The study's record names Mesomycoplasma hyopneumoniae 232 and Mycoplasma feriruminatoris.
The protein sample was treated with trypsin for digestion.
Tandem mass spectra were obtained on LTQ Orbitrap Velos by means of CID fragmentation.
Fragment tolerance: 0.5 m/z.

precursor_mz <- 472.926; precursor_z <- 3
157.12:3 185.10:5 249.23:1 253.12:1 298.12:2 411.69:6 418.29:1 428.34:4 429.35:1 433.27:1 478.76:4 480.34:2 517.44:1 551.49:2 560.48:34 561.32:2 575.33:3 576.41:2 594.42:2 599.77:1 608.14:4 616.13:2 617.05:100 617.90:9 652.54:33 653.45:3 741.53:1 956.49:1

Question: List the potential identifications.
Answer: IAIYGGTFNPVHK
Match confidence: confident, 99%
Not ruled out: none close

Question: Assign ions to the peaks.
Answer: 480.34 y4, 956.49 y9, 478.76 y9^2, 560.48 y10^2, 617.05 y11^2, 652.54 y12^2, 185.10 b2, 575.33 b6, 551.49 y10-18^2, 157.12 a2

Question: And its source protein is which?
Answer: Probable nicotinate-nucleotide adenylyltransferase (nadD, Q600I1, Mesomycoplasma hyopneumoniae), residues 6 to 18.

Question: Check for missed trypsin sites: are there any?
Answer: No.